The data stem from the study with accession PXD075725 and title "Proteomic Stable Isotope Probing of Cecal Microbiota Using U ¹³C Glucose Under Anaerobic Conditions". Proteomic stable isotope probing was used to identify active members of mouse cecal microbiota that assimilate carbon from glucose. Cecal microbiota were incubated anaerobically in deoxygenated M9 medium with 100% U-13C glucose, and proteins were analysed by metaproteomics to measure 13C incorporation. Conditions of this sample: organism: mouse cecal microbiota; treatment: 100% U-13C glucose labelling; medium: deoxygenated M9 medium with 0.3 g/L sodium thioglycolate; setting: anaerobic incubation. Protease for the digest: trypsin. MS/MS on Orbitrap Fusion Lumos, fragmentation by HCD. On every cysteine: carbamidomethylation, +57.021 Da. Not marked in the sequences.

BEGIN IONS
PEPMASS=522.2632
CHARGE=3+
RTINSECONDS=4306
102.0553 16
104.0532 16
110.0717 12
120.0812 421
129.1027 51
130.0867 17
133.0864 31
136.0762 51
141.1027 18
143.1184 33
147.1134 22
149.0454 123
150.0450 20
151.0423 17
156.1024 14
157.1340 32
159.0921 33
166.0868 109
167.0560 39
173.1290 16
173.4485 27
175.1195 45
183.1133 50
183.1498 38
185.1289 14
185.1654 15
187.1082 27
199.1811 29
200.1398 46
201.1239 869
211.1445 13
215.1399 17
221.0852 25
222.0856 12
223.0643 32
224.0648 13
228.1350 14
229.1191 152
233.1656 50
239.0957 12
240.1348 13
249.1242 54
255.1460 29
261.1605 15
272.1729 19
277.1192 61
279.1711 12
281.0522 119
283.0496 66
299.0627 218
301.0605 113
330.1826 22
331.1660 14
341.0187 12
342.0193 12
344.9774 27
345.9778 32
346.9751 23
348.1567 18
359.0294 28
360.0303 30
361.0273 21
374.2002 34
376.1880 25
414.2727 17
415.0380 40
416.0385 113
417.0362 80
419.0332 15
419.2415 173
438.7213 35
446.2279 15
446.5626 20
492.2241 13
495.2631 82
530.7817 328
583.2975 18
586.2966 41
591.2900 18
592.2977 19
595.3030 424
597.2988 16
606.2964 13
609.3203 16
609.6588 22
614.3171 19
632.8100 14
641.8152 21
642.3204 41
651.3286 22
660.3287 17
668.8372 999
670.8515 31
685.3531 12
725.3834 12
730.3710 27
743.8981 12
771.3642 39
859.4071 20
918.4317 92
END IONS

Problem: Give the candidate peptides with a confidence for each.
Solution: {"DLFEAIERGDFPR": "99%"}

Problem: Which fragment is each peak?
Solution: 668.8372 y_11²⁺; 201.1239 a_2; 595.3030 y_10²⁺; 120.0812 immonium F; 530.7817 y_9²⁺; 419.2415 y_3; 229.1191 b_2; 495.2631 y_8²⁺; 277.1192 FE internal; 249.1242 FE-CO internal; 233.1656 LF-CO internal; 175.1195 y_1; 586.2966 y_10-H2O²⁺; 438.7213 y_7²⁺; 374.2002 y_6²⁺; 157.1340 AI-CO internal; 255.1460 y_2-NH3; 730.3710 y_6-NH3; 376.1880 b_3; 446.5626 y_11³⁺ iso1; 859.4071 y_7-NH3; 272.1729 y_2; 348.1567 FEA internal; 591.2900 y_5; 660.3287 y_11-NH3²⁺; 102.0553 immonium E; 261.1605 LF internal; 446.2279 y_11³⁺; 185.1289 AI internal; 725.3834 y_12²⁺